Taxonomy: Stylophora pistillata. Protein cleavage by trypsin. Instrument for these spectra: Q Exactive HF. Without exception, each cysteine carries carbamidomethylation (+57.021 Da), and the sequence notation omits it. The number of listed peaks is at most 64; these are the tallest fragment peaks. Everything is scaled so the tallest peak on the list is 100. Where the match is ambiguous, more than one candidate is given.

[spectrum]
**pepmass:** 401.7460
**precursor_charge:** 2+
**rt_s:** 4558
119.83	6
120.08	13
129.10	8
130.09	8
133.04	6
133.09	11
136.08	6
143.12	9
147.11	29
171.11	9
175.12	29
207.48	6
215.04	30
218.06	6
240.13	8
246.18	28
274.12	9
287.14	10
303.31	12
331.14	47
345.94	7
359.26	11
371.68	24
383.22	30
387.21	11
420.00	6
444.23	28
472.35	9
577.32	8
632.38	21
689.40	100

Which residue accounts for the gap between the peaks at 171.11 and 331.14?
Gap 160.03: cysteine (C) with carbamidomethylation, residue mass 160.03.

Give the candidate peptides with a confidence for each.
LGCLLVK (confident, 99%)

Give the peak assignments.
y1-H2O	129.10
y1-NH3	130.09
Imm-C(cam)	133.04
a2	143.12
y1	147.11
b2	171.11
internal GC	218.06
y2	246.18
internal CL	274.12
b3	331.14
y3	359.26
internal CLL	387.21
b4	444.23
y4	472.35
y5	632.38
y6	689.40

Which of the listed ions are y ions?
y1, y2, y3, y4, y5 and y6.